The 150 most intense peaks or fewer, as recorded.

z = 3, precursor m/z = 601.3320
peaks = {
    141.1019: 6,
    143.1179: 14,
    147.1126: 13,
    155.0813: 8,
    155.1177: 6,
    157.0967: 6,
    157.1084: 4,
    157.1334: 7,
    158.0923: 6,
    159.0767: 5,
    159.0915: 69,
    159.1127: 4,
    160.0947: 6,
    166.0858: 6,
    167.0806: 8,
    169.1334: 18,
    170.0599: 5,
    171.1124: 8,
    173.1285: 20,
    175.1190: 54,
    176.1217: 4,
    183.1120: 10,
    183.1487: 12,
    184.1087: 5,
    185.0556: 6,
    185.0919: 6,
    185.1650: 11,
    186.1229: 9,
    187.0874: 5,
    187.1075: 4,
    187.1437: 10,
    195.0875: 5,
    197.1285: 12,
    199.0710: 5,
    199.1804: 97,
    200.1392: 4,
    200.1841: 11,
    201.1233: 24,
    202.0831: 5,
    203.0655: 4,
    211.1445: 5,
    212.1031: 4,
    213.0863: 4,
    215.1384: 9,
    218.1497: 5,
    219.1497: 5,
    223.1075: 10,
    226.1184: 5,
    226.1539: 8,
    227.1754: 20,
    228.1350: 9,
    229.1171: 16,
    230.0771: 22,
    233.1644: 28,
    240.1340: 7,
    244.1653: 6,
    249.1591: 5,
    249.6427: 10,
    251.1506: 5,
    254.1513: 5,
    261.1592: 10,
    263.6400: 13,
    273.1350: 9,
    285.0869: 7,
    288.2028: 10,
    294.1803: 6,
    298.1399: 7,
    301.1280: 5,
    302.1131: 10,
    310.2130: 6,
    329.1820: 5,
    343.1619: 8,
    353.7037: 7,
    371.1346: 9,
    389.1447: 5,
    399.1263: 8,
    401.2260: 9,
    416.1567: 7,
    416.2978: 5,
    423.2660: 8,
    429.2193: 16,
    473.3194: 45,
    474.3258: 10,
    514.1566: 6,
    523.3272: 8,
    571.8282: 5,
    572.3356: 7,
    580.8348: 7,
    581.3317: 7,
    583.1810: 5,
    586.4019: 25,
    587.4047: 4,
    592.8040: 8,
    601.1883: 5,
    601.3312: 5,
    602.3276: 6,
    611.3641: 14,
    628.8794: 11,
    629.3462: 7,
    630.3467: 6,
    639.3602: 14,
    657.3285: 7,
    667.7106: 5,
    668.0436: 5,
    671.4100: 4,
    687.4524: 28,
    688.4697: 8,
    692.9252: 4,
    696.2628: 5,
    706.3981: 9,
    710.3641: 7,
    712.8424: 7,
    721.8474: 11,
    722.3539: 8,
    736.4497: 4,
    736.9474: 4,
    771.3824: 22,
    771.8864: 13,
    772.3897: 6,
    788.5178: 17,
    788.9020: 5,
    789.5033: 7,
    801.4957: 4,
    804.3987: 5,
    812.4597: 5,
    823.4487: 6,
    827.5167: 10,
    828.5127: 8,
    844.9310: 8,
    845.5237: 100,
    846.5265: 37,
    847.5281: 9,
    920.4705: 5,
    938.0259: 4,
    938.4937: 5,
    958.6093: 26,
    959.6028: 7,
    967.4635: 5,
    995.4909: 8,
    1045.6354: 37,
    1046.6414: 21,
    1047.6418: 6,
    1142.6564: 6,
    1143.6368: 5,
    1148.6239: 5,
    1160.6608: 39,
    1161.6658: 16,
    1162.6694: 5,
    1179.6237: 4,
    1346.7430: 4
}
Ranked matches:
1. LLDNWDSLGTTLGKLR | 0.99
Chemical formula: C80H132N22O25 | Theoretical neutral mass: 1800.9734 Da | Bond coverage: 12 of 15 | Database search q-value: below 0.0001 | Protein match: Apolipoprotein A-I (APOA1, A0A9L0RR06) | Location: 69-84 | Measured neutral mass: 1800.974 Da | Stretches of unproven order: D3-N4, G9-T10
Assigned peaks: y8 at 845.5237 | a2 at 199.1804 | imm W at 159.0915 | y1 at 175.1190 | y4 at 473.3194 | y11 at 1160.6608 | y10 at 1045.6354 | y8 iso1 at 846.5265 | y6 at 687.4524 | y9 at 958.6093 | y5 at 586.4019 | internal SL at 201.1233 | internal DN at 230.0771 | y10 iso1 at 1046.6414 | internal SL-CO at 173.1285 | b2 at 227.1754 | internal LD at 229.1171 | y11 iso1 at 1161.6658 | internal LG-CO at 143.1179 | internal TL-H2O at 197.1285 | a2 iso1 at 200.1841 | internal SL-H2O at 183.1120 | y4 iso1 at 474.3258 | y2 at 288.2028 | y8-H2O at 827.5167 | internal WD at 302.1131 | internal TL-CO at 187.1437 | internal NW-CO at 273.1350 | y8 iso2 at 847.5281 | internal WDS-H2O at 371.1346 | internal GK at 186.1229 | internal TL at 215.1384 | y8^2+ at 423.2660 | internal LDN at 343.1619 | internal LG at 171.1124 | y10^2+ at 523.3272 | y8-H2O iso1 at 828.5127 | y11^2+ at 580.8348 | internal DNW at 416.1567 | y11^2+ iso1 at 581.3317 | imm W iso1 at 160.0947 | internal DS-H2O at 185.0556 | y10 iso2 at 1047.6418 | y11-H2O at 1142.6564 | y1-NH3 at 158.0923 | y11 iso2 at 1162.6694 | internal WDS at 389.1447 | internal DN-CO at 202.0831 | internal NW at 301.1280 | parent^3+ at 601.3312 | y3 at 416.2978 | y11-NH3 at 1143.6368 | internal GT at 159.0767 | y11-H2O^2+ at 571.8282 | y3-NH3^2+ at 200.1392 | y1 iso1 at 176.1217 | internal DS at 203.0655 | y5 iso1 at 587.4047 | y12 at 1346.7430 | y1-H2O at 157.1084

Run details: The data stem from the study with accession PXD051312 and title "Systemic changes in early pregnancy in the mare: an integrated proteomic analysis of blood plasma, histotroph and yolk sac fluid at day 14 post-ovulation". The material is from Equus caballus. Protease used: trypsin. MS/MS fragmentation: HCD.